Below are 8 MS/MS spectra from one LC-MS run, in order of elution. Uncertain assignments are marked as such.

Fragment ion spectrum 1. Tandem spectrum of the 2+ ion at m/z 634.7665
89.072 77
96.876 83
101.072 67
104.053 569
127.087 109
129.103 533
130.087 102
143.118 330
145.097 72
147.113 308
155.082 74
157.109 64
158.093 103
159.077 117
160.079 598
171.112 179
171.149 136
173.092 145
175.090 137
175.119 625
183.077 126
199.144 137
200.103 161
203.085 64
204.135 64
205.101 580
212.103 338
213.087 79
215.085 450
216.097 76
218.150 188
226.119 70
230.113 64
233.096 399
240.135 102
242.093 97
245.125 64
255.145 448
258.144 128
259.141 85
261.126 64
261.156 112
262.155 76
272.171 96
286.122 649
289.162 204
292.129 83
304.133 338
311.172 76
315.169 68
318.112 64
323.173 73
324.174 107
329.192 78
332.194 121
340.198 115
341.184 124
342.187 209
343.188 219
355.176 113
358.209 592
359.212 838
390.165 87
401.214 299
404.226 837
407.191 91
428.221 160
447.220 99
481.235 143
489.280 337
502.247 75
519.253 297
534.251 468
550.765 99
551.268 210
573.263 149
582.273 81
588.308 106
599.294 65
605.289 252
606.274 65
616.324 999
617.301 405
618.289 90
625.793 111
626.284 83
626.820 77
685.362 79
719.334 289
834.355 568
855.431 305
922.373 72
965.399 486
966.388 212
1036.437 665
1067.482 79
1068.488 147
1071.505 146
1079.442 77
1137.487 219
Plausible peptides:
- MTAMN(deam)NASDNAK (0.95)
Mass error: +0.9 ppm
Fragment matches:
1036.437  y10
286.122  b3-H2O
205.101  a2
104.053  imm(M)
834.355  y8
129.103  y1-H2O
965.399  y9
534.251  y5
215.085  b2-H2O
233.096  b2
304.133  b3
147.113  y1
719.334  y7
605.289  y6
1137.487  y11
218.150  y2
332.194  y3
130.087  y1-NH3
447.220  y4
315.169  y3-NH3
318.112  internal-AMN(deam)

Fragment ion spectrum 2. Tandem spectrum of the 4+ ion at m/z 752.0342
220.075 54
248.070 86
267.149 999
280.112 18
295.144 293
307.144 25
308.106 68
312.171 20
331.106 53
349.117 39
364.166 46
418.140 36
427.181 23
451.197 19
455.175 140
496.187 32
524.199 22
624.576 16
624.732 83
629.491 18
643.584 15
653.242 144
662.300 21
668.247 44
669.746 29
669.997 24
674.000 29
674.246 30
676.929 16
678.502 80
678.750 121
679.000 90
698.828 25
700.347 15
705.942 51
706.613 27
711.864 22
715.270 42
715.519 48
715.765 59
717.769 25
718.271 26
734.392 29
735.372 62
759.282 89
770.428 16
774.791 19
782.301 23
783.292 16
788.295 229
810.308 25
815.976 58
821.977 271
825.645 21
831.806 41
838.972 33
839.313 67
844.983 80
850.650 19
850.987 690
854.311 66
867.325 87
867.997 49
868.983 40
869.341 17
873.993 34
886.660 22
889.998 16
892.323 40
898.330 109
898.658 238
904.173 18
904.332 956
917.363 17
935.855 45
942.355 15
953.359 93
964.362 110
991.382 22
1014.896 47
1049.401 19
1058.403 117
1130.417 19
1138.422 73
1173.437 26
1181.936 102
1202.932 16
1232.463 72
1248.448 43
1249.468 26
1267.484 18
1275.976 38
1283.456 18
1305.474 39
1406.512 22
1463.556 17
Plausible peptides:
- FFC(cam)STSC(cam)STGHANNE(cam)PC(cam)HGEGSC(cam)GC(cam)K (0.55)
- FFC(cam)STSC(cam)STGHANNEPC(cam)H(cam)GEGSC(cam)GC(cam)K (0.15)
Positional isomers that this scan does not fully resolve.
Fragment matches under the best match:
267.149  a2
904.332  y24+++
850.987  y23+++
295.144  b2
821.977  y22+++
788.295  y21+++
455.175  b3
678.750  y24++++ isotope
1058.403  y19++
964.362  y17++
1181.936  y21++
953.359  y25+++
679.000  y24++++ 2nd isotope
759.282  y20+++
867.325  y15++
248.070  internal-C(cam)S
624.732  y11++
678.502  y24++++
1138.422  y20++
1232.463  y22++
308.106  internal-FC(cam)
854.311  y8
715.765  y25++++ 2nd isotope
220.075  internal-C(cam)S-CO
331.106  internal-C(cam)ST-H2O
705.942  y19+++
715.519  y25++++ isotope
1014.896  y18++
364.166  y3
935.855  y16++
668.247  y6
1248.448  y11
715.270  y25++++
831.806  y14++
349.117  internal-C(cam)ST
1275.976  y23++
496.187  y9++
718.271  y12++ isotope
307.144  y2
717.769  y12++
427.181  a3
524.199  y4
991.382  y9
1049.401  y19-H2O++
774.791  y13++
280.112  internal-FC(cam)-CO
676.929  y18+++

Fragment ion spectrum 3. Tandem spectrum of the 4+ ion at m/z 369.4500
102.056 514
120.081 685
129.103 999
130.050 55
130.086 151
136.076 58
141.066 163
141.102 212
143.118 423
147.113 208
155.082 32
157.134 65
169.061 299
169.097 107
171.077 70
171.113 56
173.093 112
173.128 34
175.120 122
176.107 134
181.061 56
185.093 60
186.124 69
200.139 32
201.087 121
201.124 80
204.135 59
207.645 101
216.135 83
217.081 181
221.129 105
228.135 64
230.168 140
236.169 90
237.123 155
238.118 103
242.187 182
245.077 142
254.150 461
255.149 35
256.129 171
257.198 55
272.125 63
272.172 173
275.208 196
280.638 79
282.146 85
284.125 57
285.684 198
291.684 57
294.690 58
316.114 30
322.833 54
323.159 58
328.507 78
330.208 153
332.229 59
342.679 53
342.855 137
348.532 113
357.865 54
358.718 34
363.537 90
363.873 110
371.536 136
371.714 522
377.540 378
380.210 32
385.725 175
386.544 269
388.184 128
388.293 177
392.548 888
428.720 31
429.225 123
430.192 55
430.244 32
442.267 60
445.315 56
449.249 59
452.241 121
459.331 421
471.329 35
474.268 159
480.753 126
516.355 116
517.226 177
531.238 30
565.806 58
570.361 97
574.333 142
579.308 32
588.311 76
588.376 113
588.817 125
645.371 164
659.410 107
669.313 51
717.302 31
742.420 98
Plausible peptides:
- EGISK(cam)DEAEALKK (0.40)
- EGISKD(cam)EAEALKK (0.20)
- EGISKDE(cam)AEALKK (0.10)
Positional isomers that this scan does not fully resolve.
Fragment matches under the best match:
129.103  y1-H2O
392.548  y10+++
102.056  a1
459.331  y4
169.061  b2-H2O
147.113  y1
285.684  y5-H2O++
275.208  y2
517.226  internal-SK(cam)DE
388.293  y3
385.725  y7-H2O++
330.208  y6++
130.086  y1-NH3
230.168  y4++
388.184  internal-SK(cam)D
452.241  y8++
588.376  y5
363.873  y9+++ isotope
659.410  y6
570.361  y5-H2O
363.537  y9+++
282.146  b3-H2O
272.125  internal-AEA
442.267  internal-EALK
449.249  y12+++
294.690  y5++
257.198  y2-H2O
430.192  internal-K(cam)DE
579.308  y10-H2O++
430.244  y11+++
316.114  internal-DEA

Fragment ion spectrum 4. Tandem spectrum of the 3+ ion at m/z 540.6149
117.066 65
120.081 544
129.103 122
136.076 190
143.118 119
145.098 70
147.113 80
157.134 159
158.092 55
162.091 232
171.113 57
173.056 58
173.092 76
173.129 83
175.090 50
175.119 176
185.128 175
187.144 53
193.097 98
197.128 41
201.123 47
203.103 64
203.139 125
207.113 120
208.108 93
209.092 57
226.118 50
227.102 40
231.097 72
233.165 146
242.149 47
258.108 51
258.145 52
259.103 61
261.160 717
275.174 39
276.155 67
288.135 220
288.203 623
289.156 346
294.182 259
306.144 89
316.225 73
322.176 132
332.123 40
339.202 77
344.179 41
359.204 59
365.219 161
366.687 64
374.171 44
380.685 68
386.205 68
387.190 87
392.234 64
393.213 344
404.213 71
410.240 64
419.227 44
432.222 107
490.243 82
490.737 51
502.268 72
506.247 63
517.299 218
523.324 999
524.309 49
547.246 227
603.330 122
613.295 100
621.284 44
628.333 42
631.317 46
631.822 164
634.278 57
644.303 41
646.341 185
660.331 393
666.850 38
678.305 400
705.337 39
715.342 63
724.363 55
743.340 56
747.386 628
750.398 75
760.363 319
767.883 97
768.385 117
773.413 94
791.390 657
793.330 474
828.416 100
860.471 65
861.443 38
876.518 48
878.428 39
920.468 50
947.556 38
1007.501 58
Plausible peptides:
- (cam)-SNKPEFITEIQEK (0.50)
- SNK(cam)PEFITEIQEK (0.10)
Positional isomers that this scan does not fully resolve.
Fragment matches under the best match:
747.386  y6
120.081  imm(F)
760.363  b6
517.299  y4
646.341  y5
129.103  y1-H2O
613.295  b5
387.190  y3-NH3
147.113  y1
502.268  internal-KPEF
404.213  y3
386.205  y3-H2O
380.685  b6++
276.155  y2
860.471  y7
117.066  a1
259.103  b2
359.204  a3
743.340  b6-NH3
258.145  y2-H2O
374.171  internal-PEF
628.333  y5-H2O
344.179  internal-ITE

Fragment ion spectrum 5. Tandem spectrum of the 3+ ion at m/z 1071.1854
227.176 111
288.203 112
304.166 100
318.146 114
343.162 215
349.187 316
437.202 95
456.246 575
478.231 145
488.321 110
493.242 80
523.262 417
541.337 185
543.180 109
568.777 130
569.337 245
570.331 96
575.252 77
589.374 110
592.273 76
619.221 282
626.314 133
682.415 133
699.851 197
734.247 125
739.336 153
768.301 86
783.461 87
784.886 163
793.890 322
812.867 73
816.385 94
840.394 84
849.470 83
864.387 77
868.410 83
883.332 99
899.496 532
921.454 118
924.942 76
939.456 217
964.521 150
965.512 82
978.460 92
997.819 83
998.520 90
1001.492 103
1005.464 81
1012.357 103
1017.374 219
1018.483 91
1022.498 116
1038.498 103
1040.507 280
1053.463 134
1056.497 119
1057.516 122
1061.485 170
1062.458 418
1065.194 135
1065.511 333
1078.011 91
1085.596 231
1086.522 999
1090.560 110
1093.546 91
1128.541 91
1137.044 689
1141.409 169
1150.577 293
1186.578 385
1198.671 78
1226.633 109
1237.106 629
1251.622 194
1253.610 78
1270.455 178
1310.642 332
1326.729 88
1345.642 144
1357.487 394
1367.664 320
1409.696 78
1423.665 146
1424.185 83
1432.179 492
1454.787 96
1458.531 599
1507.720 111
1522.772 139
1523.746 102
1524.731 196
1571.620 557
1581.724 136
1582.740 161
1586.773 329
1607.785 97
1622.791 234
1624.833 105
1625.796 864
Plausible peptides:
- YK(cam)ENFTVTPPEIALNEGDDRINDGQYR (0.25)
- (cam)-YKENFTVTPPEIALNEGDDRINDGQYR (0.10)
Positional isomers that this scan does not fully resolve.
Fragment matches under the best match:
1086.522  y19++
1137.044  y20++
1237.106  y22++
1432.179  y25++
523.262  y4
1186.578  y21++
1065.511  precursor-NH3+++
1310.642  y23++
1367.664  y24++
349.187  b2
1040.507  b8
939.456  b7
343.162  internal-IND
1524.731  y26++
739.336  b5
1423.665  y25-NH3++
478.231  b3
1345.642  b11-H2O
568.777  y9++
921.454  b7-H2O
1022.498  b8-H2O
1038.498  b18++
1078.011  y19-NH3++
1128.541  y20-NH3++
840.394  b6
868.410  y15++
575.252  b4-NH3
924.942  y16++
592.273  b4

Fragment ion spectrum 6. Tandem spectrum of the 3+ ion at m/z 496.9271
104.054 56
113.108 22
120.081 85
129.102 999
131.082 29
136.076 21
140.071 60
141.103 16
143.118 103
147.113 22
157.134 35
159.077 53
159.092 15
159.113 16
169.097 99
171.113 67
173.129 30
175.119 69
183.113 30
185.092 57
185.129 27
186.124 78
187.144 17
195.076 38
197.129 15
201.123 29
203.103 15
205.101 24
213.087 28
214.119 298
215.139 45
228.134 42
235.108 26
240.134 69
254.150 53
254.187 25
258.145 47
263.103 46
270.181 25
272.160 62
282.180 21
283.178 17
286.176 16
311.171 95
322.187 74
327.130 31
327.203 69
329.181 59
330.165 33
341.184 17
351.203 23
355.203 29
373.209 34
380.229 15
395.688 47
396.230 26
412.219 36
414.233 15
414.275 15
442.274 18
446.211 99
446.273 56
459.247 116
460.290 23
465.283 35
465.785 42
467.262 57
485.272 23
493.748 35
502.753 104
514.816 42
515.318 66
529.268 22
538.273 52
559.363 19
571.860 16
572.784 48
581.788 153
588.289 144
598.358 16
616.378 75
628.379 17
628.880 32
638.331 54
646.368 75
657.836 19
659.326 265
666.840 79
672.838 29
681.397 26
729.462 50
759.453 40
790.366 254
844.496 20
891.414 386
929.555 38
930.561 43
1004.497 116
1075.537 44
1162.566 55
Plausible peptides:
- (cam)-VGLSALTMAEHFR (0.85)
Mass error: +2.7 ppm
Fragment matches:
129.102  a1
891.414  y7
214.119  b2
659.326  y5
790.366  y6
581.788  y10++
588.289  y4
1004.497  y8
459.247  y3
502.753  y8++
143.118  internal-GL-CO
446.211  y7++
120.081  imm(F)
666.840  y12++
186.124  a2
322.187  y2
327.203  b3
175.119  y1
240.134  internal-GLS-H2O
171.113  internal-GL
272.160  internal-LSA
329.181  internal-GLSA
467.262  b5-H2O
104.054  imm(M)
1162.566  y10
638.331  y11++
254.150  internal-LSA-H2O
159.077  internal-SA
538.273  y9++
572.784  y10-H2O++
395.688  y6++
258.145  internal-GLS
215.139  internal-LT
1075.537  y9
493.748  y8-H2O++
157.134  internal-AL-CO
373.209  internal-SALT
330.165  y5++
173.129  internal-LS-CO
183.113  internal-LS-H2O
201.123  internal-LS
131.082  internal-SA-CO
185.129  internal-AL
681.397  b7-H2O
485.272  b5
529.268  y9-H2O++
657.836  b12++
187.144  internal-LT-CO
598.358  b6
286.176  internal-ALT
197.129  internal-LT-H2O
414.233  b4

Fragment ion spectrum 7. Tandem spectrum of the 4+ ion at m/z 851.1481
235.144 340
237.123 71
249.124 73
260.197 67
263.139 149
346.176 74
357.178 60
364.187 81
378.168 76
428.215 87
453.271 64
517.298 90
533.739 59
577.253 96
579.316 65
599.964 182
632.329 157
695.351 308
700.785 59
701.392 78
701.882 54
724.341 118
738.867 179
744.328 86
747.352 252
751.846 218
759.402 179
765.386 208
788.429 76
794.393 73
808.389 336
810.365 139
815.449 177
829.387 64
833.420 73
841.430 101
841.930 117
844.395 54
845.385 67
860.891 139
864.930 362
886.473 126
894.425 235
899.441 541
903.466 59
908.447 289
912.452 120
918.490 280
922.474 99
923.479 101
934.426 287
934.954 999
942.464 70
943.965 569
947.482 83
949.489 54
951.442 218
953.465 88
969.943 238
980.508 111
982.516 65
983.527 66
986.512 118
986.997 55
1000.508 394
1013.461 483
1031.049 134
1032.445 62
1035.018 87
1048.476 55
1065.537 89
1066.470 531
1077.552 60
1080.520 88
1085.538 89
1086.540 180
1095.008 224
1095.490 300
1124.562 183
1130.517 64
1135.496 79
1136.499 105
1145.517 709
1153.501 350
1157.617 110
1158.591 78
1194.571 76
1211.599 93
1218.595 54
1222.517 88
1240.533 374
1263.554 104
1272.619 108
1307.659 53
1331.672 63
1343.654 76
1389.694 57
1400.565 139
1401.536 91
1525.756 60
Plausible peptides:
- FTQGYRPM(ox)EHPAALLSALC(cam)SSN(deam)GFDDEQLK selected as M+2 (0.90)
Fragment matches:
934.954  b17-H2O++
943.965  b17++
899.441  b16-H2O++
1066.470  y9
1000.508  b18++
1240.533  y11
864.930  b15++
1153.501  y10
808.389  b14++
908.447  b16++
747.352  y6
894.425  y7
951.442  y8
751.846  b13++
632.329  y5
1400.565  y12
1136.499  y10-H2O isotope
1263.554  b10
577.253  y10++
517.298  y4
1080.520  b19++
1222.517  y11-H2O
1135.496  y10-H2O
249.124  b2
260.197  y2
700.785  y12++
533.739  y9++

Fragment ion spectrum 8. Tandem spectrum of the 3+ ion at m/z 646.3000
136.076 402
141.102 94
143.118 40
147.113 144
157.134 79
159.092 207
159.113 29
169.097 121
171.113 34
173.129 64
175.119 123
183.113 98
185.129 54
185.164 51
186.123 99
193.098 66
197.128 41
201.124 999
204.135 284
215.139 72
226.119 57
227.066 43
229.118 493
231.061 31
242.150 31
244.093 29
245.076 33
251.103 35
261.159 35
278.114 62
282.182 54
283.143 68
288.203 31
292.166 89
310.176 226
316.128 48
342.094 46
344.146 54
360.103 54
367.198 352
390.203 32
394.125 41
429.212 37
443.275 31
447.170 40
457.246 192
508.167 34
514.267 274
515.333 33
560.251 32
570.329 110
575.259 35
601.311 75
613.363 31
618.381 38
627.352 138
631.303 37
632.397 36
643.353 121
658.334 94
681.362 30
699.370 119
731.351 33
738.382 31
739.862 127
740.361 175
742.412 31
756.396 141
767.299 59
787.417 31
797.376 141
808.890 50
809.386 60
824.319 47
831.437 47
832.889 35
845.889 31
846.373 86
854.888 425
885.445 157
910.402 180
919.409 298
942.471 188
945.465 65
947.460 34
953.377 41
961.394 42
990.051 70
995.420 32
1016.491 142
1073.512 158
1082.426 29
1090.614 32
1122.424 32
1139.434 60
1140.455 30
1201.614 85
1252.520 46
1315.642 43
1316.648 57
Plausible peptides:
- VEDDYNKMWEIFYK(cam) (0.40)
- VEDDYNKMWE(cam)IFYK (0.20)
- VEDDYNK(cam)MWEIFYK (0.05)
Positional isomers that this scan does not fully resolve.
Fragment matches under the best match:
201.124  a2
229.118  b2
854.888  y12++
136.076  imm(Y)
367.198  y2
919.409  y13++
204.135  y1
514.267  y3
159.092  imm(W)
942.471  y6
910.402  y13-H2O++
740.361  y10++ isotope
1073.512  y7
756.396  y5
797.376  y11++
627.352  y4
739.862  y10++
186.123  y1-H2O
658.334  y9++
1201.614  y8
601.311  y8++
278.114  internal-YN
1316.648  y9 isotope
344.146  b3
360.103  internal-EDD
316.128  internal-WE
342.094  internal-EDD-H2O
1315.642  y9
227.066  internal-ED-H2O
394.125  internal-DDY
447.170  internal-MWE
429.212  internal-WEI
261.159  internal-IF
508.167  internal-DDYN
245.076  internal-ED
731.351  y10-NH3++
560.251  internal-MWEI
995.420  b8
390.203  internal-EIF
738.382  y5-H2O
845.889  y12-H2O++
231.061  internal-DD

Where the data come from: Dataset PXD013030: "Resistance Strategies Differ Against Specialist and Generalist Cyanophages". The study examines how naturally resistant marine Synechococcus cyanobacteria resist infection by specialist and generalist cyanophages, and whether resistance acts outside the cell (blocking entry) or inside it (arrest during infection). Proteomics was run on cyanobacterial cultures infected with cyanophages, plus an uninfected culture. Conditions of this sample: organism: Synechococcus; treatment: cyanophage infection. Protein cleavage by trypsin. Spectra were recorded on Q Exactive using HCD fragmentation.